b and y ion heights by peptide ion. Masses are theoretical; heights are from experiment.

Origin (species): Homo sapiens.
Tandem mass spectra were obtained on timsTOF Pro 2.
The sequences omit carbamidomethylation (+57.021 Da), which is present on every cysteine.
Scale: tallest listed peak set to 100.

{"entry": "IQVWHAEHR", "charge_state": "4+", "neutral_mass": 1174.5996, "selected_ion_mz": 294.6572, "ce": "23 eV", "ions": {"312.178": [45, "y2"], "325.162": [30, "y5++"], "418.202": [27, "y6++"], "441.220": [33, "y3"], "512.258": [100, "y4"], "649.316": [36, "y5"], "835.396": [28, "y6"]}}

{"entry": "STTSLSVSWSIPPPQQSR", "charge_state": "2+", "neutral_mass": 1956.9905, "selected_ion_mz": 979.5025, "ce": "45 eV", "ions": {"262.151": [22, "y2"], "377.167": [22, "b4"], "490.251": [24, "b5"], "577.283": [20, "b6"], "615.321": [20, "y5"], "676.351": [22, "b7"], "712.374": [18, "y6"], "763.383": [13, "b8"], "809.426": [100, "y7"], "922.510": [26, "y8"], "949.463": [20, "b9"], "1009.543": [25, "y9"], "1036.495": [14, "b10"], "1195.622": [18, "y10"], "1282.654": [26, "y11"], "1381.722": [3, "y12"]}}

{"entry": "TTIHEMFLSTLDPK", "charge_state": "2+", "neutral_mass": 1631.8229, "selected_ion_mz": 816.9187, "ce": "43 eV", "ions": {"244.166": [77, "y2"], "359.193": [26, "y3"], "453.246": [64, "b4"], "573.324": [19, "y5"], "582.288": [100, "b5"], "660.356": [34, "y6"], "713.329": [64, "b6"], "773.440": [24, "y7"], "860.397": [31, "b7"], "920.509": [26, "y8"], "973.481": [62, "b8"], "1051.549": [26, "y9"], "1060.513": [22, "b9"], "1161.561": [14, "b10"], "1180.592": [26, "y10"], "1274.645": [20, "b11"], "1317.651": [21, "y11"], "1389.672": [19, "b12"], "1430.735": [4, "y12"], "1486.725": [22, "b13"]}}

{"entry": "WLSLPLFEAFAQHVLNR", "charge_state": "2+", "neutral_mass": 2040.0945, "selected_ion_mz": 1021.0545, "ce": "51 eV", "ions": {"387.203": [52, "b3"], "402.246": [74, "y3"], "500.287": [57, "b4"], "501.314": [100, "y4"], "597.340": [52, "b5"], "638.373": [30, "y5"], "766.432": [53, "y6"], "837.469": [99, "y7"], "857.492": [91, "b7"], "984.537": [89, "y8"], "986.535": [51, "b8"], "1055.574": [43, "y9"], "1057.572": [48, "b9"], "1184.617": [61, "y10"], "1331.686": [25, "y11"], "1541.822": [64, "y13"]}}

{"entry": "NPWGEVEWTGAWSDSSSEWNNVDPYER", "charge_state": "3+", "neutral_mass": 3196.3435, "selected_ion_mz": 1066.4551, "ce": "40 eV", "ions": {"304.162": [42, "y2"], "398.182": [20, "b3"], "455.204": [21, "b4"], "467.225": [28, "y3"], "564.278": [100, "y4"], "584.246": [22, "b5"], "596.773": [48, "y9++"], "679.305": [68, "y5"], "683.315": [35, "b6"], "704.810": [40, "y11++"], "748.326": [45, "y12++"], "778.373": [37, "y6"], "812.357": [36, "b7"], "892.416": [35, "y7"], "892.872": [67, "y15++"], "985.911": [33, "y16++"], "998.437": [21, "b8"], "1006.459": [48, "y8"], "1021.430": [4, "y17++"], "1099.484": [23, "b9"], "1100.464": [15, "y19++"], "1156.506": [20, "b10"], "1192.538": [27, "y9"], "1193.504": [33, "y20++"], "1227.543": [18, "b11"], "1321.581": [27, "y10"], "1413.622": [18, "b12"], "1495.645": [8, "y12"], "1500.654": [4, "b13"], "1582.677": [19, "y13"], "1615.681": [21, "b14"]}}

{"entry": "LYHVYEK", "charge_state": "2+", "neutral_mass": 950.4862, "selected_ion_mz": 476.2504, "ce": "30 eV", "ions": {"414.214": [42, "b3"], "439.219": [38, "y3"], "513.282": [46, "b4"], "538.287": [46, "y4"], "675.346": [100, "y5"], "676.345": [20, "b5"], "805.388": [31, "b6"], "838.409": [28, "y6"]}}

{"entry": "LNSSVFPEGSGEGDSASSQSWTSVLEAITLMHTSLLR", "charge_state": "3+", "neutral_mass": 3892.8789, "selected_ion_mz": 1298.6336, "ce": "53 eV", "ions": {"228.134": [96, "b2"], "501.267": [63, "b5"], "589.367": [62, "y5"], "648.335": [92, "b6"], "726.426": [100, "y6"], "842.477": [85, "y15++"], "857.466": [61, "y7"], "1137.102": [68, "y20++"], "1259.652": [89, "y23++"], "1623.783": [23, "y31++"]}}